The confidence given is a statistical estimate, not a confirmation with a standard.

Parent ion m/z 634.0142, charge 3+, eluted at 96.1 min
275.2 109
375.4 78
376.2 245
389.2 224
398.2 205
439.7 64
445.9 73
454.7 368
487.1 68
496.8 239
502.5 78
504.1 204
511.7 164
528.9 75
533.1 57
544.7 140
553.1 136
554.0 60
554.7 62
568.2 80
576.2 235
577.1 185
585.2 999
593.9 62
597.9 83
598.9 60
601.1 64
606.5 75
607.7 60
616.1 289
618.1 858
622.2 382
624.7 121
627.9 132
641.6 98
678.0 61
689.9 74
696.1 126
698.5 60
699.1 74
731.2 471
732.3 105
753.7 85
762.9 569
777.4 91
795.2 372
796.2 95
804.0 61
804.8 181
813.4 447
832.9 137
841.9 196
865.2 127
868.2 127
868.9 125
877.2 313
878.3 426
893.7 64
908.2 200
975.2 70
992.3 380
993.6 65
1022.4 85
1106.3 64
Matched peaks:
- y3, 275.2
- y4, 376.2
- b8++, 398.2
- y8++, 439.7
- b9++, 454.7
- y5-NH3, 487.1
- y9++, 496.8
- y5, 504.1
- b10++, 511.7
- y10++, 553.1
- b11-H2O++, 576.2
- b11++, 585.2
- y6-NH3, 601.1
- y6, 618.1
- precursor-H2O+++, 627.9
- b12++, 641.6
- b7, 696.1
- y7, 731.2
- y7 iso1, 732.3
- b14-H2O++, 753.7
- b14++, 762.9
- b8-H2O, 777.4
- b8, 795.2
- b8 iso1, 796.2
- b15++, 813.4
- b16-H2O++, 832.9
- b16++, 841.9
- b17++, 877.2
- y8, 878.3
- b9, 908.2
- y9, 992.3
- b10, 1022.4
Candidate peptides:
  HLSLSGTVINFLNQTGAK, 99%
PTMs: none; Formula: C84H138N24O26; Monoisotopic mass: 1899.0214 Da; Intensity explained: 71%; Bond coverage: 11 of 17; Measured neutral mass: 1899.021 Da

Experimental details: Digested with trypsin. Fragmentation by CID; spectra measured on Orbitrap Fusion Lumos. Fragments were measured at unit resolution, so match them within 0.5 m/z.